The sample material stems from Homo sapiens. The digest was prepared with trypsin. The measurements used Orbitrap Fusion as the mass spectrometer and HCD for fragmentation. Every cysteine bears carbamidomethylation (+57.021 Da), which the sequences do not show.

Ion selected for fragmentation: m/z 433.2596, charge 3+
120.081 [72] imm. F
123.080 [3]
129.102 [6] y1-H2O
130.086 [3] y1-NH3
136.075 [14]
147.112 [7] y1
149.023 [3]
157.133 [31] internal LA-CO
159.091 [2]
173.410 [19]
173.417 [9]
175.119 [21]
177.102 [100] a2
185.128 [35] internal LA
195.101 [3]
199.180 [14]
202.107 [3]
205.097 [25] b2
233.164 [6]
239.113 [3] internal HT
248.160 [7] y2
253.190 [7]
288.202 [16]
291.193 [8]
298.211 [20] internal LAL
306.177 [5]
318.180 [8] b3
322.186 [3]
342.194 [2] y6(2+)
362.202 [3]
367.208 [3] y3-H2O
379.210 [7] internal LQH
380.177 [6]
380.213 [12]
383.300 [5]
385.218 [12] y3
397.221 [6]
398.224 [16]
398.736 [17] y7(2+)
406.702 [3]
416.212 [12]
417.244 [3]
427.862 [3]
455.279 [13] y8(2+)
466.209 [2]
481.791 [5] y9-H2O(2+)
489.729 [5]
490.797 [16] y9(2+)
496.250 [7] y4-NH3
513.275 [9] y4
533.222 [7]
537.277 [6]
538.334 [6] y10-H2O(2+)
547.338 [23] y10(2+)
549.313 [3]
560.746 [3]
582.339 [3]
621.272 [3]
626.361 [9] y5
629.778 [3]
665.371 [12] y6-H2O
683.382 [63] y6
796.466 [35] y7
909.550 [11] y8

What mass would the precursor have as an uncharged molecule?
Multiplying (m/z − 1.00728) by 3 gives a neutral mass of 1296.757 Da.

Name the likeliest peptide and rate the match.
GFLALLGLQHTK
Probability: 0.99
Also possible: none

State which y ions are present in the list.
y1, y2, y3, y4, y5, y6, y7, y8, y9 and y10.

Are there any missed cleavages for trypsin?
No, none.

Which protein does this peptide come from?
Ras-responsive element-binding protein 1 (RREB1, Q92766), residues 362 to 373.

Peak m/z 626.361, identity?
The peak at m/z 626.361 comes from y5, that is, the last 5 residues (LQHTK), charge 1+.